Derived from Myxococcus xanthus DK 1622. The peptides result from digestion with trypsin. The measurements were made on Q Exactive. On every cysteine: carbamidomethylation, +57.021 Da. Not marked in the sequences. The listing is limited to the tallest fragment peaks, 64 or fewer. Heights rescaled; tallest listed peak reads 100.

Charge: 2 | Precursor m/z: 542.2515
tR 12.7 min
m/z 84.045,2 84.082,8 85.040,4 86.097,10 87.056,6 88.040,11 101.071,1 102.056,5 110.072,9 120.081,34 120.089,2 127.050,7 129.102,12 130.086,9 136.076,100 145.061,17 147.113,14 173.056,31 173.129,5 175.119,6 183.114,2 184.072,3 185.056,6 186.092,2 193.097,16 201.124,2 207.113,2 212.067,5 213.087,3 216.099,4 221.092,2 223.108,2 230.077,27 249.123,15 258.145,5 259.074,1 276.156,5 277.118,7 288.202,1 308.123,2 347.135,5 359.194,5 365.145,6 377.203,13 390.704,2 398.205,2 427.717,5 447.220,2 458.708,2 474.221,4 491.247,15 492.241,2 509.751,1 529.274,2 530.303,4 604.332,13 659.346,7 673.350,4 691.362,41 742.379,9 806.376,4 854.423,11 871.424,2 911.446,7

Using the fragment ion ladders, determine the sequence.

Neutral mass 1082.488 Da (precursor m/z 542.2515, 2+).

Stepping through the y ions from the C-terminus, beginning from water plus a proton (19.018):
y1 147.113: +128.095 = K
y2 276.156: +129.043 = E
y3 377.203: +101.047 = T
y4 491.247: +114.044 = N
y5 604.332: +113.085 = L/I
y6 691.362: +87.030 = S
y7 854.423: +163.061 = Y
y8 911.446: +57.023 = G
From the last y ion up to MH+: 172.05 = a gap that fits D + G (order open)

Reading from the N-terminal end, the b series starts at a proton (1.007):
b2 173.056: +172.049 = a gap that fits D + G (order open)
b3 230.077: +57.021 = G

Putting the steps together: [172.049]GYSLNTEK. This is not a full sequence. L = Leu or Ile.

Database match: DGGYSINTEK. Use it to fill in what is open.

DG weighs 172.048, for the gap of 172.049.
Peptide mass: 1082.488 Da (calculated).

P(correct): 99%
Assignments: 147.113 = y1, 276.156 = y2, 377.203 = y3, 491.247 = y4, 604.332 = y5, 691.362 = y6, 854.423 = y7, 427.717 = y7++, 911.446 = y8, 173.056 = b2, 230.077 = b3, 129.102 = y1-H2O, 130.086 = y1-NH3, 258.145 = y2-H2O, 359.194 = y3-H2O, 474.221 = y4-NH3, 673.350 = y6-H2O, 447.220 = y8-H2O++, 212.067 = b3-H2O, 88.040 = a1, 145.061 = a2, 173.129 = int SI-CO, 183.114 = int SI-H2O, 193.097 = int GY-CO, 201.124 = int SI, 216.099 = int NT, 221.092 = int GY, 308.123 = int GYS, 365.145 = int GGYS, 84.045 = imm(E-H2O), 84.082 = imm(K-NH3), 86.097 = imm(L/I), 87.056 = imm(N), 102.056 = imm(E), 136.076 = imm(Y)